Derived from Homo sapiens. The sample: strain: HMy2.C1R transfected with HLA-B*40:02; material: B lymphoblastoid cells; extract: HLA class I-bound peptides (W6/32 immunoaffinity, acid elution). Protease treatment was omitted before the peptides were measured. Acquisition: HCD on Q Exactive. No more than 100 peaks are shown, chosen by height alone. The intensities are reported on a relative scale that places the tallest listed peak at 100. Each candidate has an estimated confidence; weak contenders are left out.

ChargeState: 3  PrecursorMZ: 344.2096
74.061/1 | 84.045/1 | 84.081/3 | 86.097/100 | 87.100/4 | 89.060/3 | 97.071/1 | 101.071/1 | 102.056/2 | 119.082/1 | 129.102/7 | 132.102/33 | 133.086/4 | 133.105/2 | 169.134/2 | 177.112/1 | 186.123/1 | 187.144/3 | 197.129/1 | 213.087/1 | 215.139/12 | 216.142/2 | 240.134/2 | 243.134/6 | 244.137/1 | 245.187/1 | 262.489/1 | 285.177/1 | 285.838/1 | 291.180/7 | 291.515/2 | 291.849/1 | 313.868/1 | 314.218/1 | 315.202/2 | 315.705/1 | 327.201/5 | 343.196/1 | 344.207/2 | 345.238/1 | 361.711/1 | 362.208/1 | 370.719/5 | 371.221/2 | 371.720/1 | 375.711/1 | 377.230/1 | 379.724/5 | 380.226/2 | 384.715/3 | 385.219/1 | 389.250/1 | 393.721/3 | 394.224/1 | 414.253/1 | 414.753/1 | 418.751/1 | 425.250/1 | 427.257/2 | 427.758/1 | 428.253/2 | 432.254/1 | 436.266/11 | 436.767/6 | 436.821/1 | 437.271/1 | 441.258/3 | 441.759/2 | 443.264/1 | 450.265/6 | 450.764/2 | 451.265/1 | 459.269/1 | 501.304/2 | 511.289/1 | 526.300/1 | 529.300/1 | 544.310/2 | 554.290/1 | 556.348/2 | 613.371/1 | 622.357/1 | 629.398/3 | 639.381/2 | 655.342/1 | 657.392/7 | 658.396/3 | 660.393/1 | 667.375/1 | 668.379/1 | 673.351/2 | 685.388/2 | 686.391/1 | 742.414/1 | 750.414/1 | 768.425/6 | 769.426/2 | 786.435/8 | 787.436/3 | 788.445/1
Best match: LEKGKETLL [near certain]
Elemental formula: C46H83N11O15; Explained intensity: 67%; Bonds covered: 8 of 8; Taxon: Homo sapiens
Marked peaks: immonium L/I = 86.10, y1+ = 132.10, a2+ = 215.14, b7+ = 786.44, a6+ = 657.39, b2+ = 243.13, b8++ = 450.27, b7-H2O+ = 768.43, immonium L/I iso1 = 87.10, immonium K-NH3 = 84.08, b7+ iso1 = 787.44, b7++ = 393.72, b8-H2O++ = 441.26, a6+ iso1 = 658.40, b7-H2O++ = 384.72, y1+ iso1 = 133.11, b8-H2O++ iso1 = 441.76, b4+ = 428.25, b7-H2O+ iso1 = 769.43, immonium E = 102.06, b8++ iso1 = 450.76, a2+ iso1 = 216.14, b6+ = 685.39, b5+ = 556.35, b6-H2O+ = 667.38, b3-H2O++ = 177.11, immonium T = 74.06, b7++ iso1 = 394.22, b7-H2O++ iso1 = 385.22, y8++ = 459.27, immonium E-H2O = 84.05, int(KGK) = 314.22, y2+ = 245.19, b6+ iso1 = 686.39, b7+ iso2 = 788.45, b6-H2O+ iso1 = 668.38, int(EKGK) = 443.26, b8++ iso2 = 451.27, b2+ iso1 = 244.14, int(KG) = 186.12, y6+ = 660.39